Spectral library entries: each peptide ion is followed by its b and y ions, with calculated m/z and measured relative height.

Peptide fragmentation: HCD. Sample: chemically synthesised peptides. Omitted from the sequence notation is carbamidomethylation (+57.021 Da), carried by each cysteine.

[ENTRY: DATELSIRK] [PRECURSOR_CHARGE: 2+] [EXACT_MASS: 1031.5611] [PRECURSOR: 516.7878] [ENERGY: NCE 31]
m/z	rel. int. (%)	Annotation
147.11	21	y1
187.07	45	b2
288.12	28	b3
303.21	10	y2
308.71	5	y5++
373.23	11	y6++
416.30	14	y3
417.16	17	b4
423.76	93	y7++
443.74	3	b8++
459.27	37	y8++
503.33	88	y4
530.25	4	b5
616.41	100	y5
745.46	68	y6
846.50	49	y7
886.46	6	b8

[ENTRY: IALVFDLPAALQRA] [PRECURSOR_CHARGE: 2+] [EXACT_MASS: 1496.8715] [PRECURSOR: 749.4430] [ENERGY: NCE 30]
m/z	rel. int. (%)	Annotation
185.13	38	b2
246.16	3	y2
298.21	62	b3
363.72	3	y7++
374.21	3	y3
397.28	11	b4
420.26	1	y8++
487.30	5	y4
558.34	4	y5
629.37	3	y6
659.38	10	b6
726.43	100	y7
772.46	2	b7
839.51	34	y8
954.54	37	y9
1101.61	72	y10
1200.67	19	y11
1313.76	6	y12

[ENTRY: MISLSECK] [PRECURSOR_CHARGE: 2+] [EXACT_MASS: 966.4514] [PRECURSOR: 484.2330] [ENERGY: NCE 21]
m/z	rel. int. (%)	Annotation
147.11	1	y1
245.13	35	b2
307.14	3	y2
332.16	5	b3
362.17	1	y6++
418.71	2	y7++
436.19	1	y3
523.22	9	y4
636.30	7	y5
723.33	100	y6
836.42	11	y7

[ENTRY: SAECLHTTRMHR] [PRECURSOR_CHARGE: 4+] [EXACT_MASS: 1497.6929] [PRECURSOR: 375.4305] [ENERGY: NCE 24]
m/z	rel. int. (%)	Annotation
159.08	32	b2
175.12	29	y1
313.50	15	y7+++
350.69	12	y5++
351.19	12	y8+++
401.21	59	y6++
404.53	41	y9+++
443.22	3	y3
447.55	68	y10+++
469.74	100	y7++
471.23	74	y11+++
526.28	82	y8++
606.30	100	y9++
670.82	12	y10++

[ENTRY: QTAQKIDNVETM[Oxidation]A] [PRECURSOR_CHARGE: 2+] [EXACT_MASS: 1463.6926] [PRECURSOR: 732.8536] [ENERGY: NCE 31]
m/z	rel. int. (%)	Annotation
230.11	24	b2
237.09	100	y2
301.15	16	b3
338.14	99	y3
429.21	13	b4
467.18	9	y4
557.30	3	b5
564.29	7	b10++
614.81	8	b11++
670.39	10	b6
785.42	7	b7
899.46	10	b8
998.53	12	b9
1036.50	8	y9
1127.57	21	b10
1164.56	6	y10
1228.62	8	b11
1235.59	9	y11

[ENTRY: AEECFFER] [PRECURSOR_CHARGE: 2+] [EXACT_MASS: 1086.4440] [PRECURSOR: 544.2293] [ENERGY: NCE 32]
m/z	rel. int. (%)	Annotation
175.12	22	y1
201.09	51	b2
299.65	2	y4++
304.16	19	y2
330.13	7	b3
379.67	5	y5++
451.23	40	y3
598.30	55	y4
758.33	63	y5
887.37	100	y6
1016.41	6	y7

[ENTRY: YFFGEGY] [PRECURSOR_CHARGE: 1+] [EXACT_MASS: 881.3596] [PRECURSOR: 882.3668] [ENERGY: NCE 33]
m/z	rel. int. (%)	Annotation
182.08	22	y1
239.10	39	y2
311.14	100	b2
425.17	11	y4
458.21	8	b3
515.23	10	b4
572.24	19	y5
644.27	3	b5

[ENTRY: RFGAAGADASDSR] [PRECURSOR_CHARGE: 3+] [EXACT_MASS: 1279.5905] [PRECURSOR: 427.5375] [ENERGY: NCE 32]
m/z	rel. int. (%)	Annotation
175.12	8	y1
232.61	1	y4++
252.14	4	b5++
262.15	100	y2
268.13	1	y5++
280.65	3	b6++
316.17	2	b7++
361.20	5	b3
377.18	20	y3
432.24	39	b4
464.21	55	y4
503.27	29	b5
535.25	44	y5
560.29	93	b6
631.33	21	b7
650.27	43	y6
721.31	4	y7
746.36	42	b8
778.33	4	y8
817.40	2	b9

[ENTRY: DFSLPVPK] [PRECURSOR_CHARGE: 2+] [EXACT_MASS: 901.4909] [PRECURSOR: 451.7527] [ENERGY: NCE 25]
m/z	rel. int. (%)	Annotation
147.11	2	y1
244.17	35	y2
263.10	24	b2
343.23	1	y3
350.13	8	b3
394.24	3	y7++
440.29	33	y4
553.37	12	y5
640.40	100	y6

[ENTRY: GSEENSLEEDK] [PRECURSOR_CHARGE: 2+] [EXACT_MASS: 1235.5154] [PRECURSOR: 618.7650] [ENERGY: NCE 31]
m/z	rel. int. (%)	Annotation
145.06	21	b2
147.11	20	y1
262.14	36	y2
274.10	11	b3
391.18	35	y3
403.15	10	b4
417.70	3	y7++
520.22	66	y4
546.74	3	y9++
633.31	44	y5
720.34	71	y6
834.38	100	y7
963.43	90	y8
1092.47	29	y9

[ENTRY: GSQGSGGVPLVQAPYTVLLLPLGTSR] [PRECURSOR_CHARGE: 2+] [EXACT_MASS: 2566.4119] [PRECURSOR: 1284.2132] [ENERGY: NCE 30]
m/z	rel. int. (%)	Annotation
175.12	2	y1
262.15	3	y2
273.12	2	b3
330.14	2	b4
363.20	2	y3
417.17	2	b5
420.22	7	y4
531.22	4	b7
533.30	2	y5
630.36	100	y6
743.44	25	y7
840.42	9	b10
856.53	14	y8
939.49	10	b11
969.61	28	y9
1067.55	4	b12
1138.59	7	b13
1169.73	5	y11
1429.84	50	y13
1500.88	23	y14
1628.94	18	y15
1728.01	7	y16
1938.14	20	y18

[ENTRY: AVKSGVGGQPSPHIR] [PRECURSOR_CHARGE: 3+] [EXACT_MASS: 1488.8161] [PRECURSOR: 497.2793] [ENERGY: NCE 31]
m/z	rel. int. (%)	Annotation
171.11	12	b2
175.12	9	y1
213.13	2	y3++
261.66	19	y4++
288.20	5	y2
299.21	2	b3
305.18	3	y5++
328.69	2	b8++
353.70	31	y6++
386.24	3	b4
392.72	3	b9++
425.26	6	y3
441.25	2	b10++
443.26	2	b5
474.75	4	y9++
522.31	56	y4
542.33	7	b6
552.80	2	y11++
596.32	9	y12++
599.35	2	b7
609.35	16	y5
656.37	9	b8
660.36	15	y13++
706.40	100	y6
784.43	14	b9
891.48	1	y8
948.50	5	y9